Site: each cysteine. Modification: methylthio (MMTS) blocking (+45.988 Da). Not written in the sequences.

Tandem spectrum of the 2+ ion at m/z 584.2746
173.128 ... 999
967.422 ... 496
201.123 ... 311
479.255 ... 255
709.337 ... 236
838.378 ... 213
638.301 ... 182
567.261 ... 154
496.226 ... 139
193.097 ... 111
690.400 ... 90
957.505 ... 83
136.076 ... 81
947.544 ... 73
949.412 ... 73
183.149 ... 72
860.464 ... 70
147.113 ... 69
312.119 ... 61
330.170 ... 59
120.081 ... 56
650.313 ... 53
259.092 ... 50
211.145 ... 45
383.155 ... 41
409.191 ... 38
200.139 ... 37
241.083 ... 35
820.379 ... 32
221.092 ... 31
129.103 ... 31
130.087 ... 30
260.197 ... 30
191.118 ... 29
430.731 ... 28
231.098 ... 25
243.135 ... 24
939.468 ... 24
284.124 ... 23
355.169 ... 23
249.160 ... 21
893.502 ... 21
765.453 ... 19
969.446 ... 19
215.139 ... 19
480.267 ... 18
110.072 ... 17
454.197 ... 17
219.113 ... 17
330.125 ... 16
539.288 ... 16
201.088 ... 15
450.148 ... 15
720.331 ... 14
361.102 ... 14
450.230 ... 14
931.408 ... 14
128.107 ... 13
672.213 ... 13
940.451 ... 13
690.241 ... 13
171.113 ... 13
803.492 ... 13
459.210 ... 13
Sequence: SIEEAAASCIK
Chance of being right: 99%
Modifications: only the fixed ones | Elemental formula: C47H82N12O18S2 | Mass error: +3.0 ppm | Share of listed intensity explained: 67% | Bond coverage: 9 of 10 | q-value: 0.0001 | Source protein: Acetyl-coenzyme A thioesterase (Acot12, Q99NB7) | Protein's organism: Rattus norvegicus | Stretches of unproven order: S1-I2
Peak labels: 147.11 y1 | 260.20 y2 | 409.19 y3 | 496.23 y4 | 567.26 y5 | 638.30 y6 | 709.34 y7 | 355.17 y7²⁺ | 838.38 y8 | 967.42 y9 | 201.12 b2 | 330.17 b3 | 459.21 b4 | 129.10 y1-H2O | 130.09 y1-NH3 | 820.38 y8-H2O | 949.41 y9-H2O | 173.13 a2 | 201.09 internal-EA | 215.14 internal-IE-CO | 231.10 internal-EE-CO | 241.08 internal-EE-H2O | 243.14 internal-IE | 259.09 internal-EE

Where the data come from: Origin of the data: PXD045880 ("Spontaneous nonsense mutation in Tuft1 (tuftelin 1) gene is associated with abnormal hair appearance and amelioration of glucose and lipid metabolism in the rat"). The material is from Rattus norvegicus. Sample conditions: strain: BXH6 recombinant inbred; material: liver; genotype: Tuft1 nonsense mutant. Protease for the digest: trypsin. Instrument: Orbitrap Exploris 480, HCD.